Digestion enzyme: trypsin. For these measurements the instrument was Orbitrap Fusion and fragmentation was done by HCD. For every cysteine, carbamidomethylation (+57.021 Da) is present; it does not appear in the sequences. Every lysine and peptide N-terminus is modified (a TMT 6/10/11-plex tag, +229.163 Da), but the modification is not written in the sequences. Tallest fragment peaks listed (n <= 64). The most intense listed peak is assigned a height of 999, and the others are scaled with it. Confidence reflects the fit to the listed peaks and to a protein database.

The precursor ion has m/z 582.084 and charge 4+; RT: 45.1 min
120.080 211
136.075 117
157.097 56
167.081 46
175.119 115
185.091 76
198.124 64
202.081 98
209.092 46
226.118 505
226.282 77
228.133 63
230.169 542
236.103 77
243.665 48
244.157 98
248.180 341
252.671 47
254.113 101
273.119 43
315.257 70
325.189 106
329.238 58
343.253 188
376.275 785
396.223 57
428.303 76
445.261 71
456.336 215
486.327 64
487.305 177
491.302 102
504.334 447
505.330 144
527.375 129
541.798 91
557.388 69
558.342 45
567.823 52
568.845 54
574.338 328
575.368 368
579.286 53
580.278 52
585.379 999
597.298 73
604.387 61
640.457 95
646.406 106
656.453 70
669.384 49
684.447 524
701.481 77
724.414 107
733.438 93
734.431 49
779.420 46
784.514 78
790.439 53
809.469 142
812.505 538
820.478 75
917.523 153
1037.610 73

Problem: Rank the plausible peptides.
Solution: LLEVQPQVANSPSSAAQK - 99%

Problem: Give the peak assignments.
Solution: {"y1": 376.28, "y2": 504.33, "y2++": 252.67, "y3": 575.37, "y4": 646.41, "y5": 733.44, "y7": 917.52, "b1": 343.25, "b2": 456.34, "b3": 585.38, "b4": 684.45, "b5": 812.51, "b7": 1037.61, "y2-NH3": 487.31, "y2-NH3++": 244.16, "y3-NH3": 558.34, "a1": 315.26, "a3": 557.39, "a4": 656.45, "a5": 784.51, "int(SP-CO)": 157.10, "int(SP-H2O)": 167.08, "int(SP)": 185.09, "int(QP-CO)": 198.12, "int(NS)": 202.08, "int(QP)": 226.12, "int(VQ)": 228.13, "int(ANS)": 273.12, "int(PQVA)": 396.22, "int(PQVANS)": 597.30, "whole tag": 230.17}